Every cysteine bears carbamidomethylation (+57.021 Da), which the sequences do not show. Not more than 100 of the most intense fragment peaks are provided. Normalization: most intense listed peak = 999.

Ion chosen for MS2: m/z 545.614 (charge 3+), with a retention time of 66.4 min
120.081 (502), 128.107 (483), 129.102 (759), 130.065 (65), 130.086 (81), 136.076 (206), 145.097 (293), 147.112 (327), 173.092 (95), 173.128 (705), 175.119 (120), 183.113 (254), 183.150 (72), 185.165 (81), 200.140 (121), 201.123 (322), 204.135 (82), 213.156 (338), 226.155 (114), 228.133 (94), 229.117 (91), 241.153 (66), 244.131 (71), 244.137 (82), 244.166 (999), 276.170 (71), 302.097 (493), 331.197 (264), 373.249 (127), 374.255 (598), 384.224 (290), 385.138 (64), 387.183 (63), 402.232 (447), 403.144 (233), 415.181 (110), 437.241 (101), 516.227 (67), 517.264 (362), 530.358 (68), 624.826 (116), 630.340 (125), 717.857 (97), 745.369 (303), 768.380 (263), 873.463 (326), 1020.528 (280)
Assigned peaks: y1 +K = 147.112, y2 +P = 244.166, y3 +S = 331.197, y4 +A = 402.232, y5 +D = 517.264, y6 +I = 630.340, y7 +D = 745.369, y8 +K = 873.463, y8++ = 437.241, y9 +F = 1020.528, y11++ +DL = 624.826, y13++ +AD = 717.857, y14++ +T = 768.380, b2 +VT = 201.123, b4 +AD = 387.183, y1-H2O = 129.102, y1-NH3 = 130.086, y2-H2O = 226.155, y4-H2O = 384.224, b2-H2O = 183.113, a2 = 173.128, int TA-CO = 145.097, int TA = 173.092, int DL = 229.117, int FK = 276.170, int ADD = 302.097, int TADD = 403.144, int ADDL = 415.181, imm. F = 120.081
Candidates:
* VTADDLFKDIDASPK [near certain]
Backbone bonds with an ion: 12 of 14 | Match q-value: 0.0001 | Stretches of unproven order: A3-D4, D5-L6

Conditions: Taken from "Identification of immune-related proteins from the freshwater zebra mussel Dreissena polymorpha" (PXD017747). Species of origin: Dreissena polymorpha. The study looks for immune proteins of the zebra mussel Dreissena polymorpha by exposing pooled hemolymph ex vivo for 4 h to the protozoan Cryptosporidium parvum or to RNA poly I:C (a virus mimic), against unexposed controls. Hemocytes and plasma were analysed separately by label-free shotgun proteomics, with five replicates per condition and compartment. Enzyme used for proteolysis: trypsin. Measured on Q Exactive HF.